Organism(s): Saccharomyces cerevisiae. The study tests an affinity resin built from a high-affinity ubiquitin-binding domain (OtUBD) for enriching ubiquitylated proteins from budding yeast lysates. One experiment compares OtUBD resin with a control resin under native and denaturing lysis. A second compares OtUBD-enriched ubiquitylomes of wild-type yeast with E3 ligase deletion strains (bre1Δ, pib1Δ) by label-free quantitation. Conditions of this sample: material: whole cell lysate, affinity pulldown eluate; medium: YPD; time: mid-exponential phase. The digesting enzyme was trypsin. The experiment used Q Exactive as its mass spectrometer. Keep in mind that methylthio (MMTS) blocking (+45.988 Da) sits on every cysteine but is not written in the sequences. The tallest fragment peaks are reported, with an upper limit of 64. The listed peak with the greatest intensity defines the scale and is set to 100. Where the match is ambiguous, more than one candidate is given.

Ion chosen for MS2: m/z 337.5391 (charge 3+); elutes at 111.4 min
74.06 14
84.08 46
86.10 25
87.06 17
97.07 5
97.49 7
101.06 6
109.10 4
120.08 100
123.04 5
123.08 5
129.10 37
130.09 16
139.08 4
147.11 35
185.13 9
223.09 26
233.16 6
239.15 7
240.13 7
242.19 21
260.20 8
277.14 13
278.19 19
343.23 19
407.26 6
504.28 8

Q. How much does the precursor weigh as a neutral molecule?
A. 1009.595 Da, from (m/z − 1.00728) × 3.

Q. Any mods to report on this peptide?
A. No, nothing to report.

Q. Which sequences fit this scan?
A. KLTFNFLK (0.98)

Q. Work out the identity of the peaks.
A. y1 2+ (74.06); immonium K-NH3 (84.08); immonium L/I (86.10); immonium N (87.06); immonium F (120.08); y1-H2O (129.10); y1-NH3 (130.09); y1 (147.11); b2 (242.19); y2 (260.20); b3 (343.23); y3 (407.26); y4-NH3 (504.28)